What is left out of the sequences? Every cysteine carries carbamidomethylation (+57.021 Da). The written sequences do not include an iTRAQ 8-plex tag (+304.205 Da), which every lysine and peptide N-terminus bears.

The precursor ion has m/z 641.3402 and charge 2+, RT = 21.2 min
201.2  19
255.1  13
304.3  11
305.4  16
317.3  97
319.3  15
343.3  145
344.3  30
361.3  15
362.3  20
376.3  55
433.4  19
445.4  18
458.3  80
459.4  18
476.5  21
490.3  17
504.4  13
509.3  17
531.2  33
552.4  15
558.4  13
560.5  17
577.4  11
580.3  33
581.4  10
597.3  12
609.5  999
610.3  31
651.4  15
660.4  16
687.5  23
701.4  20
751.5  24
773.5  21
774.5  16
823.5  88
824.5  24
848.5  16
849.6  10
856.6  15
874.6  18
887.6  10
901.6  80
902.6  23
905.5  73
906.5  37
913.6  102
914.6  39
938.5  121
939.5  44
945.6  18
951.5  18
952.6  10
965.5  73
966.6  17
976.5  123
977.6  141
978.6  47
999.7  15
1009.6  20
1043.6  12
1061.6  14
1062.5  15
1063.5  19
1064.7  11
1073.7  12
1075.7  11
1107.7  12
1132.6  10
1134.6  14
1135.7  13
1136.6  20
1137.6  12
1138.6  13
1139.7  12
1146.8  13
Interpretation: GM[Oxidation]IEVDAAR (probable, 90%)
Elemental formula: C46[13C]7H92N15[15N]O18S | Theoretical neutral mass: 1280.6701 Da | Matched intensity: 8% | Bonds covered: 3 of 8 | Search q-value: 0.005 | Protein: Serine/threonine-protein kinase BRSK2 (Brsk2, D3ZML2) | Position in protein: 250-258 | Stretches of unproven order: G1-M2, I3-E4, V5-D6, A7-R9
Peak annotations: 317.3 [y3] | 531.2 [y5] | 751.5 [b4] | 773.5 [y7] | 965.5 [b6] | 966.6 [b6 13C]

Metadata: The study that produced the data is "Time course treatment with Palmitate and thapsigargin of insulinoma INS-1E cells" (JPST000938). organism=Rattus rattus. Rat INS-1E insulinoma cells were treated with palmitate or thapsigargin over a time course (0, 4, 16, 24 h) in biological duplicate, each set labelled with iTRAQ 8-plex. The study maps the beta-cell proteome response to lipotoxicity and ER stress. Recorded for this sample: material: INS-1E insulinoma cells; strain: INS-1E. Protease for the digest: trypsin. Recorded with CID fragmentation (instrument: LTQ Orbitrap Velos). MS2 resolution: low (0.5 m/z tolerance).